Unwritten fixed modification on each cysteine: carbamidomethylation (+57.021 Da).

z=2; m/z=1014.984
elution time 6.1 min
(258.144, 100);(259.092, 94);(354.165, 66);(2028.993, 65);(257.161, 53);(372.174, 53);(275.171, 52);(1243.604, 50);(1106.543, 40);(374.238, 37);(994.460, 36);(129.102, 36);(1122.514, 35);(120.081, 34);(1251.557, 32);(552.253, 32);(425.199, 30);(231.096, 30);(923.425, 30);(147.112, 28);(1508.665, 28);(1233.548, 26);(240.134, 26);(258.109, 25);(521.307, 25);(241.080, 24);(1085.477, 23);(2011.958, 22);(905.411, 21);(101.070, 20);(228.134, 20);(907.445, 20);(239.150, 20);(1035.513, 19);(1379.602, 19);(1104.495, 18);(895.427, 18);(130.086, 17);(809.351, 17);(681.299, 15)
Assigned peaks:
147.112	y_1
275.171	y_2
374.238	y_3
521.307	y_4
907.445	y_7
1035.513	y_8
1106.543	y_9
1243.604	y_10
259.092	b_2
372.174	b_3
923.425	b_8
994.460	b_9
1122.514	b_10
1251.557	b_11
1379.602	b_12
1508.665	b_13
129.102	y_1-H2O
130.086	y_1-NH3
257.161	y_2-H2O
258.144	y_2-NH3
241.080	b_2-H2O
354.165	b_3-H2O
425.199	b_4-H2O
905.411	b_8-H2O
1104.495	b_10-H2O
1233.548	b_11-H2O
681.299	b_12-H2O++
231.096	a_2
895.427	a_8
228.134	VQ internal
258.109	QE internal
101.070	imm(Q)
120.081	imm(F)
Peptide: EELAQSQHAQEQEFVQK - 0.99
PTMs: none
Chemical formula: C86H133N25O32
Bond coverage: 12 of 16
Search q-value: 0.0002

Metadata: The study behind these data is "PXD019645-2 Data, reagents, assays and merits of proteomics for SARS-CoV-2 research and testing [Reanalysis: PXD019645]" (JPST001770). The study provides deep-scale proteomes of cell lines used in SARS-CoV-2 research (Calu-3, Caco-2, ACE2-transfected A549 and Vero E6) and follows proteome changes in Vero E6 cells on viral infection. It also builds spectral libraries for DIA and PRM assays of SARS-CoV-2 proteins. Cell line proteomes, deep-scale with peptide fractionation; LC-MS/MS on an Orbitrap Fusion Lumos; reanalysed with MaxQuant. The peptides come from proteins digested with trypsin. Spectra from Orbitrap Fusion Lumos.